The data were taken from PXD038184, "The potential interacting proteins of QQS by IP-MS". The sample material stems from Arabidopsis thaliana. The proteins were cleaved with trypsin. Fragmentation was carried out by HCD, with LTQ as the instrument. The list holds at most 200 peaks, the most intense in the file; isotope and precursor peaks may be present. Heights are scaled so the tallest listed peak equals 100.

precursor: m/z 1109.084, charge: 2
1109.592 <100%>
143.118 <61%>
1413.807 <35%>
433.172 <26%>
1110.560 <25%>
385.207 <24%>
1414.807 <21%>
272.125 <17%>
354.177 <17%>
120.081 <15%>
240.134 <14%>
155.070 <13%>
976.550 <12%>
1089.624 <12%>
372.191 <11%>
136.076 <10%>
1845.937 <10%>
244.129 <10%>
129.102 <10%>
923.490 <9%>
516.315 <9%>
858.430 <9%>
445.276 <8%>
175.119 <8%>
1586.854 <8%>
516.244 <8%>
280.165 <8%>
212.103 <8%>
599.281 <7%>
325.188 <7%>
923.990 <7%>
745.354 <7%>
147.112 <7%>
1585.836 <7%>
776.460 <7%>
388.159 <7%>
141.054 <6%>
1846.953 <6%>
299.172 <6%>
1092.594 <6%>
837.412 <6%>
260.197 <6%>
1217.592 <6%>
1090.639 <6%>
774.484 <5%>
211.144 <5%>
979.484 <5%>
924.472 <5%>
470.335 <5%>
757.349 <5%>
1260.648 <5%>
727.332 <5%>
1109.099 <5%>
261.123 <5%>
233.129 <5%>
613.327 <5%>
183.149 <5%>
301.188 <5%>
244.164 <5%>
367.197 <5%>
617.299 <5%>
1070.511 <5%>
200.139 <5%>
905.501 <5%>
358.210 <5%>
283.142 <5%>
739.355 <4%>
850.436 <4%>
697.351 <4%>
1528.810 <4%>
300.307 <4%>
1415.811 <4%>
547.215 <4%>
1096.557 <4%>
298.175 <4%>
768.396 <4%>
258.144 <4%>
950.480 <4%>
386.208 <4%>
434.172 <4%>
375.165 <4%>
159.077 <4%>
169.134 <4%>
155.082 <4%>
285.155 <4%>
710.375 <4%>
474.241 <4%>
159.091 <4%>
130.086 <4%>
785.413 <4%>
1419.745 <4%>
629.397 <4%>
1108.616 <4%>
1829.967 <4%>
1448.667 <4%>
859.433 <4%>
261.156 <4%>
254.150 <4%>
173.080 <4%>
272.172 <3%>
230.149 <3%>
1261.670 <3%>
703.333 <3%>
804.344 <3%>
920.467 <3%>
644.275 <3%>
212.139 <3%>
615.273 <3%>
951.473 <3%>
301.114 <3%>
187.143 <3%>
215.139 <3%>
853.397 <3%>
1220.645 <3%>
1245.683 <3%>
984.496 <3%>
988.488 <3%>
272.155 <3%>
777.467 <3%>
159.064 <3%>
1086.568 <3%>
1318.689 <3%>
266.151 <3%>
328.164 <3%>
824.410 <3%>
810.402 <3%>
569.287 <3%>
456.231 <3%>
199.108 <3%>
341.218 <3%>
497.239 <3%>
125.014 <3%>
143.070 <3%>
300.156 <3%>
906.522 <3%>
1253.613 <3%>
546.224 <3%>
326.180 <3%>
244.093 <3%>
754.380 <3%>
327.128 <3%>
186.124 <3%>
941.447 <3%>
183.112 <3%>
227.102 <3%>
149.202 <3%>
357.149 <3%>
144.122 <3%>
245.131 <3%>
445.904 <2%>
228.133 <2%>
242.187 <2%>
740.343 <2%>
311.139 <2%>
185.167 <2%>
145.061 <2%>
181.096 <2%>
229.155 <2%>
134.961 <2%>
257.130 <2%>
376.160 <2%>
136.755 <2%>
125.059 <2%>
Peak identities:
  120.08 immonium F
  129.10 y1-H2O
  130.09 y1-NH3
  136.08 immonium Y
  143.12 a1
  144.12 a1 isotope
  147.11 y1
  230.15 a2
  240.13 b2-H2O
  242.19 y2-H2O
  258.14 b2
  260.20 y2
  299.17 int. GQL
  325.19 int. PNI
  327.13 int. DPN
  341.22 int. NIL
  354.18 b3-H2O
  372.19 b3
  375.17 int. NPY
  433.17 int. PYGD
  434.17 int. PYGD isotope
  445.28 y4
  516.32 y5
  615.27 b5-NH3
  629.40 y6
  776.46 y7
  777.47 y7 isotope
  804.34 b7
  905.50 y8
  923.49 y17 2+
  923.99 y17 2+ isotope
  976.55 y9
  1089.62 y10
  1413.81 y13
  1414.81 y13 isotope
  1415.81 y13 2nd isotope
  1528.81 y14
  1585.84 y15
  1845.94 y17
  1846.95 y17 isotope
Proposed peptide: (+57.02)-ISNPYGDPNILAEFIAGQLK
Match confidence: 0.65
Competing matches: another sequence or form, 0.35